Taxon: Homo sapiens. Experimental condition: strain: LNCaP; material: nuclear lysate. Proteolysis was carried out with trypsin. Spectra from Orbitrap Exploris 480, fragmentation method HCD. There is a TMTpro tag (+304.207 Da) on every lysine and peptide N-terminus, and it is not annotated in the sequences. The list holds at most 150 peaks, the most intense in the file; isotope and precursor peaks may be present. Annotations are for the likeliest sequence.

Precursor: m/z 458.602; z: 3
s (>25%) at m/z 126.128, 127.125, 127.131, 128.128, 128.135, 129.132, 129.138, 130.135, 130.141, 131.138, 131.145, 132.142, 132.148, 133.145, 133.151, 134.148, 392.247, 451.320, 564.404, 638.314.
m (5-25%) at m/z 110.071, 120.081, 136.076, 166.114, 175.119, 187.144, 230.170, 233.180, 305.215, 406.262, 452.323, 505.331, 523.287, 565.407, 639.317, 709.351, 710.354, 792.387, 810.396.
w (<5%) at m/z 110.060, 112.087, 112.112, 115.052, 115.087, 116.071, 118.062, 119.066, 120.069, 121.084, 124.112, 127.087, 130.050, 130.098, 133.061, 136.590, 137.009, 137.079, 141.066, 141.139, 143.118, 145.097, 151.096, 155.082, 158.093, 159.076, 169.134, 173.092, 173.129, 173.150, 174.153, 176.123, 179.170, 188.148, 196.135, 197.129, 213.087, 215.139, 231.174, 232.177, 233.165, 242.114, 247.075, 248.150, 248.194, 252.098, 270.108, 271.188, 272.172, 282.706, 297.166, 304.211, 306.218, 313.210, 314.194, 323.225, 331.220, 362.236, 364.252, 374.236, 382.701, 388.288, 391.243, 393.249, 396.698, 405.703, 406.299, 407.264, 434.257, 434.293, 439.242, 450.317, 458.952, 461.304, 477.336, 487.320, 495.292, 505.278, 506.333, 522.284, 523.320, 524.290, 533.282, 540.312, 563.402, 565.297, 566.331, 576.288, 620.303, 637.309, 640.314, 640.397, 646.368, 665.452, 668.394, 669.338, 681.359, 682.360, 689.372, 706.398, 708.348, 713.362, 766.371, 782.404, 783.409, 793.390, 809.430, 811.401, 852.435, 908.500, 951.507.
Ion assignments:
y1: 451.320
y2: 564.404
y2++: 282.706
y3: 665.452
b1: 392.247
b2: 523.287
b3: 638.314
b4: 709.351
b5: 810.396
y1-NH3: 434.293
b2-H2O: 505.278
b3-H2O: 620.303
b5-H2O: 792.387
a1: 364.252
a2: 495.292
a4: 681.359
a5: 782.404
internal-AT-CO: 145.097
internal-AT-H2O: 155.082
internal-AT: 173.092
internal-TL-CO: 187.144
internal-TL-H2O: 197.129
internal-TL: 215.139
internal-MD: 247.075
cleaved tag: 305.215
reporter ion: 126.128
reporter ion: 127.125
reporter ion: 127.131
reporter ion: 128.128
reporter ion: 128.135
reporter ion: 129.132
reporter ion: 129.138
reporter ion: 130.135
reporter ion: 130.141
reporter ion: 131.138
reporter ion: 131.145
reporter ion: 132.142
reporter ion: 132.148
reporter ion: 133.145
reporter ion: 133.151
reporter ion: 134.148
internal-TL-CO isotope: 188.148
cleaved tag isotope: 306.218
b1 isotope: 393.249
y1 isotope: 452.323
b2 isotope: 524.290
y2 isotope: 565.407
b3 isotope: 639.317
a4 isotope: 682.360
b4 isotope: 710.354
a5 isotope: 783.409
b5-H2O isotope: 793.390
b5 isotope: 811.401
Likeliest peptide: SMDATLK
Chance of being right: 0.99
Also possible: none
Mods: only the fixed ones
Monoisotopic mass: 1372.7881 Da
Explained intensity: 82%
Bonds covered: 6 of 6
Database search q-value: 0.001
Protein's organism: Homo sapiens
Stretches of unproven order: none